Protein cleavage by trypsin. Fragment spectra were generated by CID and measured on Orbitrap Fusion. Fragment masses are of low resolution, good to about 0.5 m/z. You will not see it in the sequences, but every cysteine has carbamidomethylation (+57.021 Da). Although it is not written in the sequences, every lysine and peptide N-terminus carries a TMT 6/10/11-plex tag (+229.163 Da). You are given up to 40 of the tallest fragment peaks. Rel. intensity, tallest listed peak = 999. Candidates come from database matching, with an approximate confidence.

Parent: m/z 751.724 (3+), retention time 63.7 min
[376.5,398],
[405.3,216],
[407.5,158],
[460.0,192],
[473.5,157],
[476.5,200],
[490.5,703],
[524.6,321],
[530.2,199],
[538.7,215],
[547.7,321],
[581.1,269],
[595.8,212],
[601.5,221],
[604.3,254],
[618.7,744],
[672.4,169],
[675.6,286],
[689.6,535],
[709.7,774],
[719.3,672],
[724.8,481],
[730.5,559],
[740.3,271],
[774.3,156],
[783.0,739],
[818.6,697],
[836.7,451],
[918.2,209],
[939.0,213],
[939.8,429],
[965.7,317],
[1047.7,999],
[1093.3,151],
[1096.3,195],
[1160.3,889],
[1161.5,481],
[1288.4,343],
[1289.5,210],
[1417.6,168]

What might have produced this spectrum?
VFAQNEEIQEM[Oxidation]AQNK
Est. probability: 99%

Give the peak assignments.
- 376.5: y1
- 460.0: b6^2
- 473.5: y2-NH3
- 476.5: b2
- 490.5: y2
- 524.6: b7^2
- 547.7: y7^2
- 581.1: b8^2
- 601.5: y3-NH3
- 618.7: y3
- 675.6: b4
- 689.6: y4
- 709.7: b10^2
- 774.3: b11-H2O^2
- 783.0: b11^2
- 818.6: b12^2 or y5-H2O
- 836.7: y5
- 939.8: b14^2
- 965.7: y6
- 1047.7: b7

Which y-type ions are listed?
y1, y2, y3, y4, y5, y6 and y7.